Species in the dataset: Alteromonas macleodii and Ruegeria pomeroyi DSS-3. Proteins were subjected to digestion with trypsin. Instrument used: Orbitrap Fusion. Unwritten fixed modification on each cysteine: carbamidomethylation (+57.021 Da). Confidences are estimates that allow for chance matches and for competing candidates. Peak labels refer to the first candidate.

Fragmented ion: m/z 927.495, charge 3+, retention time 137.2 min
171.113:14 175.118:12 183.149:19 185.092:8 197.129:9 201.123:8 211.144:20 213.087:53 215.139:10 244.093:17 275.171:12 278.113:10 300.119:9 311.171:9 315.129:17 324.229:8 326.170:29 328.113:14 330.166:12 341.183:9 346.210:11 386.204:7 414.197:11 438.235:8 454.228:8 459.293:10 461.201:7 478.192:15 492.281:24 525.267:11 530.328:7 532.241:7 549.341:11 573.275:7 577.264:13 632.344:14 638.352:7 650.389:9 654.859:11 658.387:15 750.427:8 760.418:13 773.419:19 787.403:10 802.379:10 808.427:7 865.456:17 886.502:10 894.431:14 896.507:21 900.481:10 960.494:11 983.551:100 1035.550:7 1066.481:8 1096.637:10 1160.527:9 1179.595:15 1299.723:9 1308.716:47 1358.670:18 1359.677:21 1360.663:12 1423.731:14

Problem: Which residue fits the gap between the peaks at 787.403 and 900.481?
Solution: The difference is 113.078, which corresponds to leucine or isoleucine (L/I), residue mass 113.084.

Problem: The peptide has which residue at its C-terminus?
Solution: K, that is, lysine.

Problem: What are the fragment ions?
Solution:
171.113  b2
201.123  y2-NH3
244.093  internal DGA
275.171  y3
315.129  internal DQA
324.229  internal PLL
326.170  internal LDP
328.113  internal DPD
330.166  internal TLD
346.210  y4
386.204  a5
414.197  b5
454.228  internal PLDQ
459.293  y5
492.281  y10++
525.267  internal PLDQA
530.328  y6
577.264  b6
638.352  internal PLDQAL
654.859  y13++
658.387  y7
773.419  y8
787.403  b8
886.502  y9
900.481  b9
983.551  y10
1096.637  y11
1308.716  y13
1423.731  y14

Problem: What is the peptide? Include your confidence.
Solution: AVDGAYPLLGSVTLDPDLPLDQALAGAK
Est. probability: 0.99